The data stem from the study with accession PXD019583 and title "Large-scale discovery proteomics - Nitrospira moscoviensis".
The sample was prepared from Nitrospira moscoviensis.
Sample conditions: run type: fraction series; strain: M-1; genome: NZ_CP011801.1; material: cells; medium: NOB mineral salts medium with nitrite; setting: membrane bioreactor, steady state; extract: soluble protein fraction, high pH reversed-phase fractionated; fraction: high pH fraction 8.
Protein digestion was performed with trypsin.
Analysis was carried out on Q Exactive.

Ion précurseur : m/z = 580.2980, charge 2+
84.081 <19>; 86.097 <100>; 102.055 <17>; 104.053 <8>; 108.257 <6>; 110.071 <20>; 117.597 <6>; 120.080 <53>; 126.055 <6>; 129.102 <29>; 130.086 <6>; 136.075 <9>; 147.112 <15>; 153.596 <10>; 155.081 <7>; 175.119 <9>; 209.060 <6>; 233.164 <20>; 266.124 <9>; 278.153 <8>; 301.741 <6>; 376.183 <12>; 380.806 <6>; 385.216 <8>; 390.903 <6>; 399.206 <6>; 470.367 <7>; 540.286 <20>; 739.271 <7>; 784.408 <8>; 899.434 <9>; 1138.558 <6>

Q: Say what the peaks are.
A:
84.081 Imm-K-NH3
86.097 Imm-L/I
104.053 Imm-M
110.071 Imm-H
120.080 Imm-F
129.102 y1-H2O
130.086 y1-NH3
147.112 y1
233.164 a2
266.124 int HQ
376.183 b3
385.216 y3-H2O
540.286 y4
784.408 y6
899.434 y7

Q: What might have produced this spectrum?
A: IFDMLHQQK, 99%